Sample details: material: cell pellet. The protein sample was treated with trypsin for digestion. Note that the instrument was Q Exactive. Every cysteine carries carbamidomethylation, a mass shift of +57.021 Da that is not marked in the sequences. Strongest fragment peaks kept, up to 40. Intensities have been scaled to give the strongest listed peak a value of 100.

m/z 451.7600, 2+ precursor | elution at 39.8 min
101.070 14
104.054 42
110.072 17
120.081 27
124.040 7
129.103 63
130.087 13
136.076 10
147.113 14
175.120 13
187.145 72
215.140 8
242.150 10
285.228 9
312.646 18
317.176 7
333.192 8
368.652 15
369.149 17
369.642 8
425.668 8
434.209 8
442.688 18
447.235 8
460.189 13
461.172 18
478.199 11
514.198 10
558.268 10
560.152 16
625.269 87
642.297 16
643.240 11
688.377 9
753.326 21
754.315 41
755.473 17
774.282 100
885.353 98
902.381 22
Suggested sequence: TLIQNWK - high, 99%
Monoisotopic mass: 901.5022 Da; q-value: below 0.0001; From protein: Uncharacterized protein (FUT82_11700, A0A0B7GUJ0); Order taken from the database: T1-L2, I3-Q4
What each peak is:
101.070,immonium Q
129.103,y1-18
130.087,y1-17
147.113,y1
187.145,a2
215.140,b2
333.192,y2
447.235,y3
558.268,y4-17
688.377,y5